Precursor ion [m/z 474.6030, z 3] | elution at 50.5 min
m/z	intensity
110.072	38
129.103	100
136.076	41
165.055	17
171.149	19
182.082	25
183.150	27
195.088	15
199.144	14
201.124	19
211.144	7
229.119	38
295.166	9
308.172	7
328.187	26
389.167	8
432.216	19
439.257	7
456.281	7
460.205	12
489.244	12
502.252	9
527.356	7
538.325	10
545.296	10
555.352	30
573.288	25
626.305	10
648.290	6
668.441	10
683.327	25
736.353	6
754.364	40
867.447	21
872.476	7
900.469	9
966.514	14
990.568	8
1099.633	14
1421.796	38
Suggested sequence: KVVEVLAGHGHLY (confidence 99%)
Modifications: none; Calculated mass: 1420.7827 Da; Precursor mass error: +3.2 ppm; Matched intensity: 66%; From protein: Fatty acid synthase (FASN, P49327); Position in protein: 1241-1253; Protein's organism: Homo sapiens; Neutral mass: 1420.787 Da; Order not shown by the fragments: K1-E4
Peak assignments: 182.08 = y(1) | 295.17 = y(2) | 489.24 = y(4) | 626.31 = y(5) | 683.33 = y(6) | 754.36 = y(7) | 867.45 = y(8) | 966.51 = y(9) | 456.28 = b(4) | 555.35 = b(5) | 668.44 = b(6) | 990.57 = b(10) | 211.14 = b(2)-NH3 | 439.26 = b(4)-NH3 | 538.33 = b(5)-NH3 | 527.36 = a(5) | 1421.80 = precursor | 171.15 = VV-CO internal | 195.09 = GH internal | 199.14 = VV internal | 201.12 = VE-CO internal | 229.12 = VE internal | 308.17 = GHL internal | 328.19 = VVE internal | 389.17 = GHGH internal | 110.07 = Imm-H | 136.08 = Imm-Y

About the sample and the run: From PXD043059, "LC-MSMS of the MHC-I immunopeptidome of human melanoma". Taxonomy: Homo sapiens. The sample: extract: MHC class I immunoprecipitated peptides. The experiment did not involve protease digestion of the sample. The mass spectrometer was orbitrap.